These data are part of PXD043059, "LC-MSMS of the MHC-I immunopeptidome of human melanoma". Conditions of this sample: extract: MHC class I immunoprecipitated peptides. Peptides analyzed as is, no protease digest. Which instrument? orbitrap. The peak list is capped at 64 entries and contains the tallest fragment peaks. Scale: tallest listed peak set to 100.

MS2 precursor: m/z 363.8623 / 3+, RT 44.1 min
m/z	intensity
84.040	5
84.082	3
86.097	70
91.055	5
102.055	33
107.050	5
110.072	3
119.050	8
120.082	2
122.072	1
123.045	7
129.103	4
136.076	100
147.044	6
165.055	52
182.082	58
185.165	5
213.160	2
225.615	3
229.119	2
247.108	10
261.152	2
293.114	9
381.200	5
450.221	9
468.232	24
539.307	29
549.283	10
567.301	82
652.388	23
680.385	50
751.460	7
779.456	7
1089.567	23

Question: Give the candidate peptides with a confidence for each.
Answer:
* RSHSVIVEY (99%)

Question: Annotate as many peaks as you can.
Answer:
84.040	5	n/a
84.082	3	n/a
86.097	70	imm(L/I)
91.055	5	n/a
102.055	33	imm(E)
107.050	5	n/a
110.072	3	imm(H)
119.050	8	n/a
120.082	2	n/a
122.072	1	n/a
123.045	7	n/a
129.103	4	n/a
136.076	100	imm(Y)
147.044	6	n/a
165.055	52	n/a
182.082	58	y1
185.165	5	internal-VI-CO
213.160	2	internal-VI
225.615	3	b4-H2O 2+
229.119	2	internal-VE
247.108	10	n/a
261.152	2	n/a
293.114	9	y2-H2O
381.200	5	b3
450.221	9	b4-H2O
468.232	24	b4
539.307	29	a5
549.283	10	n/a
567.301	82	b5
652.388	23	a6
680.385	50	b6
751.460	7	a7
779.456	7	b7
1089.567	23	precursor

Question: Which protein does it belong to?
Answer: E3 ubiquitin-protein ligase pellino homolog 3 (PELI3, Q8N2H9), residues 134 to 142.

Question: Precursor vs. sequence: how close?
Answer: A theoretical m/z of 363.8611 puts the error at +3.3 ppm.

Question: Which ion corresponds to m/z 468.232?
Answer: At m/z 468.232 the ion is b4, which denotes the first 4 residues (RSHS), charge 1+.

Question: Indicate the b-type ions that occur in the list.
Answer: b3, b4, b5, b6 and b7.